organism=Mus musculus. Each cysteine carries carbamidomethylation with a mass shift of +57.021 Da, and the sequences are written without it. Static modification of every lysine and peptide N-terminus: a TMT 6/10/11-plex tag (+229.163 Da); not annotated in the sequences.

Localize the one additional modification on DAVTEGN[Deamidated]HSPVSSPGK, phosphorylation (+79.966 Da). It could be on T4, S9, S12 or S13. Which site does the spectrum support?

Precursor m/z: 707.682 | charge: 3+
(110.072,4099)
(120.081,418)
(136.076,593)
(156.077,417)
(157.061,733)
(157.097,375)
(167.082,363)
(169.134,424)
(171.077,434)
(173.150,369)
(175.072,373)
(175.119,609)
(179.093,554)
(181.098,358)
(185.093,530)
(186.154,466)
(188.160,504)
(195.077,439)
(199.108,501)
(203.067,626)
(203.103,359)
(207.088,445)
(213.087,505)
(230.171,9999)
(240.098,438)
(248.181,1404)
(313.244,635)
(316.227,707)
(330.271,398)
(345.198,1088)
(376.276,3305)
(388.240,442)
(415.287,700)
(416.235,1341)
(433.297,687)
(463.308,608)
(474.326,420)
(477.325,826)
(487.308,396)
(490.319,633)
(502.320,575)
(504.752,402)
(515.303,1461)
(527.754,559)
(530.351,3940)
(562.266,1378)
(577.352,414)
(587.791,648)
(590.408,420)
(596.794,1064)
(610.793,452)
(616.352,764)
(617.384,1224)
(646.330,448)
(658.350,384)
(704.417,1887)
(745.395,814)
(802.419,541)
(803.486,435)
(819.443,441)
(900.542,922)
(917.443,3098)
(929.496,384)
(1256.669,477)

So it is S9: DAVTEGN[Deamidated]HS[Phospho]PVSSPGK. It is S9, and not S12, that fits y5 at 704.417, y6 at 803.486 and y7 at 900.542. A modification at S9 accounts for y4 at 617.384, y5 at 704.417 and y7 at 900.542, whereas one at S13 does not. b4 at 616.352, b5 at 745.395 and b7 at 917.443: consistent with S9, not with T4.

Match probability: 99%
Annotation: 110.072 imm. H, 157.061 internal-SS-18, 157.097 internal-SP-28, 167.082 internal-SP-18, 175.072 internal-SS, 185.093 internal-SP, 230.171 cleaved tag, 345.198 b1, 376.276 y1, 388.240 a2, 415.287 y2-18, 416.235 b2, 433.297 y2, 487.308 a3, 515.303 b3, 527.754 b8^2+, 530.351 y3, 562.266 b9-98^2+, 610.793 b10-98^2+, 616.352 b4, 617.384 y4, 704.417 y5, 745.395 b5, 802.419 b6, 803.486 y6, 900.542 y7, 917.443 b7